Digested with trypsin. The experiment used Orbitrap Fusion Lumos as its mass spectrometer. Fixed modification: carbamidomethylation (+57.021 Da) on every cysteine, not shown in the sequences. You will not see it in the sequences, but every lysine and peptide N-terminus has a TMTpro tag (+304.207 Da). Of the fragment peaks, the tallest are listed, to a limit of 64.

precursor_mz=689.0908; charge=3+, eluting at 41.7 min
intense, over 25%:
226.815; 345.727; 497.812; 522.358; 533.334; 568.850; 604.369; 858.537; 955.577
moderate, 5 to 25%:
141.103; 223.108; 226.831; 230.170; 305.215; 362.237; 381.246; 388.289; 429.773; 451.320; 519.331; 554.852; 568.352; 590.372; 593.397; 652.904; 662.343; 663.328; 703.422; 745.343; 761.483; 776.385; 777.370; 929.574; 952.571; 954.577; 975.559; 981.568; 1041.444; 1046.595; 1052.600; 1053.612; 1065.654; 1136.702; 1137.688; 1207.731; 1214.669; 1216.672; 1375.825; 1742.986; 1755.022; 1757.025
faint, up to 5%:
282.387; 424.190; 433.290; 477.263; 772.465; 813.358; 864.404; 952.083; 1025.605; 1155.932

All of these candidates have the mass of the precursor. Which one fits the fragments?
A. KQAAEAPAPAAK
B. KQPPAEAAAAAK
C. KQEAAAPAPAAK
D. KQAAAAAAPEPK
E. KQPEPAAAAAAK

C (KQEAAAPAPAAK).

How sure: 99%
Ions assigned: whole tag 305.215, y4^2 345.727, y5^2 381.246, y6^2 429.773, b2^2 433.290, y1 451.320, b3^2 497.812, y2 522.358, b4^2 533.334, b5^2 568.850, y3 593.397, b6^2 604.369, b7^2 652.904, y5 761.483, b10^2 772.465, y6 858.537, y7 929.574, b4 1065.654, b5 1136.702, b6 1207.731, b8 1375.825